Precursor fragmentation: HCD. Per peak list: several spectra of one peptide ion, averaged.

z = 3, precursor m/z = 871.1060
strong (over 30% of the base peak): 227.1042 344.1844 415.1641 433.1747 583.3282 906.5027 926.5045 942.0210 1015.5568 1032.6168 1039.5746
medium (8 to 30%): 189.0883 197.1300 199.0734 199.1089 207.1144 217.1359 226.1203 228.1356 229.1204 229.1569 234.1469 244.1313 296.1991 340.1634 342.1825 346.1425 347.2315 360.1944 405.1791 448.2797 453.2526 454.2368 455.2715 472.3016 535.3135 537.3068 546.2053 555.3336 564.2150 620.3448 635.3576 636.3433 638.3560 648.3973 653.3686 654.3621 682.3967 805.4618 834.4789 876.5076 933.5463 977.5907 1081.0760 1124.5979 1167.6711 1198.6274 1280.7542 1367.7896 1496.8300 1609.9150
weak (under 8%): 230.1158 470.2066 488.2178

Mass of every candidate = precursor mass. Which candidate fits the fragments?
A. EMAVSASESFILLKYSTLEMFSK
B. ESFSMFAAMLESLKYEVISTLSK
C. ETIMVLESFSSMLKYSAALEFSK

Option B: ESFSMFAAMLESLKYEVISTLSK.

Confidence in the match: near certain
Assignments: 1015.5568: y18^2+, 942.0210: y17^2+, 433.1747: b4-H2O, 1039.5746: y9, 906.5027: y16^2+, 1124.5979: y20^2+, 1167.6711: y10, 535.3135: y5, 1496.8300: y13, 234.1469: y2, 199.0734: b2-H2O, 1367.7896: y12, 1081.0760: y19^2+, 346.1425: b3-H2O, 189.0883: a2, 876.5076: y8, 648.3973: y6, 805.4618: y14^2+, 1609.9150: y14, 347.2315: y3, 448.2797: y4, 564.2150: b5-H2O, 1280.7542: y11